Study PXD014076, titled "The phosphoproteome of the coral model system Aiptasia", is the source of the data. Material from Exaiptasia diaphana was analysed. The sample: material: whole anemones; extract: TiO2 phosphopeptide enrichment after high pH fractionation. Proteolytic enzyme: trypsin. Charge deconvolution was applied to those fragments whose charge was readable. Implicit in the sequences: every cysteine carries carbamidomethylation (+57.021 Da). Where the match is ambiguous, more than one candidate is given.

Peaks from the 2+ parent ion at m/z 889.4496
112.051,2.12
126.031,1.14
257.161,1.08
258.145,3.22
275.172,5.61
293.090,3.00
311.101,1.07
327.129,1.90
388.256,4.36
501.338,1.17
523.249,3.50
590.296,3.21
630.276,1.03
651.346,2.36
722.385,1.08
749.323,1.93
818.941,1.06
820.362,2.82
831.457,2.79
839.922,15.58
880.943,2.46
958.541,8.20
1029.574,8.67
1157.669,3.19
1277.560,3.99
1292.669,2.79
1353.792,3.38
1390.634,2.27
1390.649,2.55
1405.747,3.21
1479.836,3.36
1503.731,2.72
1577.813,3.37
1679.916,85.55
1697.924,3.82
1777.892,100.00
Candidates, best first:
1. AEGS(ph)PVKAPMTQIIQK: 99%
Mods: phosphorylation on S4 | Calculated mass: 1776.8845 Da | Mass error: +0.1 ppm | Matched intensity: 60% | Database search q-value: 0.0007 | Order not fixed by the main ion series: A1-E2, G3-S4, P5-V6, P9-Q12, Q15-K16
Fragment assignments: 257.161 y2-H2O, 258.145 y2-NH3, 275.172 y2, 327.129 b4-H3PO4, 388.256 y3, 501.338 y4, 523.249 b6-H3PO4, 590.296 b12-H3PO4 2+, 630.276 b12-H2O 2+, 651.346 b7-H3PO4, 722.385 b8-H3PO4, 749.323 b7, 820.362 b8, 880.943 parent-NH3 2+, 958.541 y8, 1029.574 y9, 1157.669 y10, 1277.560 b12, 1292.669 b13-H3PO4, 1353.792 y12, 1390.649 b13, 1405.747 b14-H3PO4, 1479.836 y14-H3PO4, 1503.731 b14, 1577.813 y14, 1777.892 parent